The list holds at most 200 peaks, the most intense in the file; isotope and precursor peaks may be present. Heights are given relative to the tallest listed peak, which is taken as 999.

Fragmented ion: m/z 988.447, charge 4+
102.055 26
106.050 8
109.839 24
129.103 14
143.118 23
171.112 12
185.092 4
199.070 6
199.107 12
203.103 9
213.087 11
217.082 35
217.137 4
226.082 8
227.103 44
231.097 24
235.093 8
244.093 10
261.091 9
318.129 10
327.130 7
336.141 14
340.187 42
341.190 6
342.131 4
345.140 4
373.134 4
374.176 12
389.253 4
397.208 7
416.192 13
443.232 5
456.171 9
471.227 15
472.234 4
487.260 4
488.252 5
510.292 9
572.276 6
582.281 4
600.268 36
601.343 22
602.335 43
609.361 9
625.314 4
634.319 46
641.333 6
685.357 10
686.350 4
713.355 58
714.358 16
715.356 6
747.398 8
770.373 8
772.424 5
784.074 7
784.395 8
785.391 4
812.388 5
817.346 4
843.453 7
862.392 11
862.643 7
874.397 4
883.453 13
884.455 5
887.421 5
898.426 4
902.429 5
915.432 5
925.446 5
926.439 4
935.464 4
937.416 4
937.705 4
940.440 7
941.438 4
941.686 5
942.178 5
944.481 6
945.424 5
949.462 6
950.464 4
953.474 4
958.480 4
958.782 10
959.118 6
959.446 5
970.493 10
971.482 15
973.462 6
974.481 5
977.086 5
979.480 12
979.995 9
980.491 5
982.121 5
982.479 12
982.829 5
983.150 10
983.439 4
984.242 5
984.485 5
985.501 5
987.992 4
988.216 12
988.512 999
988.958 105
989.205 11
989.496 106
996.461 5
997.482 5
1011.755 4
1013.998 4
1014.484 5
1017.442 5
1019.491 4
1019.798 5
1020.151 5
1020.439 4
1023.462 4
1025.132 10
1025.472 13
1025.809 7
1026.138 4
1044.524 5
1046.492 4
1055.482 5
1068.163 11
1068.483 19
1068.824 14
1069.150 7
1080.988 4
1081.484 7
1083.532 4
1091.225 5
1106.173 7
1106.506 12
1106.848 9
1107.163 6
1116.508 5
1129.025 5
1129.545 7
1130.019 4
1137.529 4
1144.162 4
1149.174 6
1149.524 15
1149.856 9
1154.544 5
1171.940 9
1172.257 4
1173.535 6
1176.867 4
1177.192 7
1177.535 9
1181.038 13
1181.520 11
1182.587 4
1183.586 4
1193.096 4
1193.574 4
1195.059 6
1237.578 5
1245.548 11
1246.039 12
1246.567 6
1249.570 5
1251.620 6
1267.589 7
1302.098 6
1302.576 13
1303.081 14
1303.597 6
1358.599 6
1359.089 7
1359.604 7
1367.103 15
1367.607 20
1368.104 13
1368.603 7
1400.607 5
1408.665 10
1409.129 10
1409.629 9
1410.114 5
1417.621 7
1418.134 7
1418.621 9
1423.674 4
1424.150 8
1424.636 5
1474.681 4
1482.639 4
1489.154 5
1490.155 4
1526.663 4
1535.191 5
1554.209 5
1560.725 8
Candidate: AVPEIMELPDAGTLQEGKSTETEMKNGADAEENETES [0.90]
Calculated monoisotopic mass: 3949.7569 Da
Intensity explained: 6%
Backbone bonds with an ion: 9 of 36
Source protein: Metal dependent phosphohydrolase (Amuc_0264, B2UMF8)
Location: 550-586
Species: Akkermansia muciniphila
Precursor neutral mass: 3949.759 Da
Residues whose order the peaks leave open: A1-V2, P3-E4, P9-E34
Fragment assignments: 106.050 y1, 235.093 y2, 336.141 y3, 171.112 b2, 397.208 b4, 510.292 b5, 641.333 b6, 770.373 b7, 883.453 b8, 217.082 y2-H2O, 318.129 y3-H2O, 143.118 a2, 102.055 Imm-E, 884.455 b8 iso1

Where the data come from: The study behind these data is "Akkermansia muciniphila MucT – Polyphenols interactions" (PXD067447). Sample source (organism): Akkermansia muciniphila ATCC BAA-835. Sample conditions: strain: MucT (ATCC BAA-835); material: cells; medium: basal medium; treatment: vehicle control; time: 21 h. Digestion was done with trypsin. Instrument and fragmentation method: Orbitrap Exploris 480, HCD.